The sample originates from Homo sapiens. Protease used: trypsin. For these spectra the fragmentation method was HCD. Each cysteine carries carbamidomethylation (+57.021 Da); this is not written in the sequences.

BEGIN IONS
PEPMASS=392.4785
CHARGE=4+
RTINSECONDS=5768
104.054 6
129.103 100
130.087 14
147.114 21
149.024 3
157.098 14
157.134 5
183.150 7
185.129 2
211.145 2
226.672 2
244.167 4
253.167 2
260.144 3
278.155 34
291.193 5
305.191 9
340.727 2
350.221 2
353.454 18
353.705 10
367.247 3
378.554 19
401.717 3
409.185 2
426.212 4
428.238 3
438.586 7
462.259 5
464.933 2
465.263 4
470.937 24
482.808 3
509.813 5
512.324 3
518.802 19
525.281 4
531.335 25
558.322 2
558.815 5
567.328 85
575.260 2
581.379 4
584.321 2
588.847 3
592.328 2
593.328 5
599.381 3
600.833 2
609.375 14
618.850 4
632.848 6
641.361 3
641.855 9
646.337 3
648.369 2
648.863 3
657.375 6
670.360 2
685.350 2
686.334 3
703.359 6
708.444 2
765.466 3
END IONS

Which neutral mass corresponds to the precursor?
1565.885 Da, from (m/z − 1.00728) × 4.

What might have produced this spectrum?
1) GVPIRLEVGPRDMK - 0.99

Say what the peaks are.
immonium M 104.054, a2 129.103, y1-NH3 130.087, y1 147.114, b2 157.098, internal PI-CO 183.150, internal PI 211.145, b5-H2O²⁺ 253.167, y2-H2O 260.144, y2 278.155, y12⁴⁺ 353.454, y12⁴⁺+i 353.705, internal PIR 367.247, y7²⁺ 401.717, internal GPRD 426.212, y11³⁺ 438.586, y12³⁺ 470.937, b10²⁺ 509.813, internal IRLE 512.324, y10²⁺ 600.833, internal PIRLE 609.375, y5 646.337, y11-H2O²⁺ 648.369, y11-NH3²⁺ 648.863, y11²⁺ 657.375, y6-H2O 685.350, y6-NH3 686.334, y6 703.359, internal PIRLEV 708.444, b7 765.466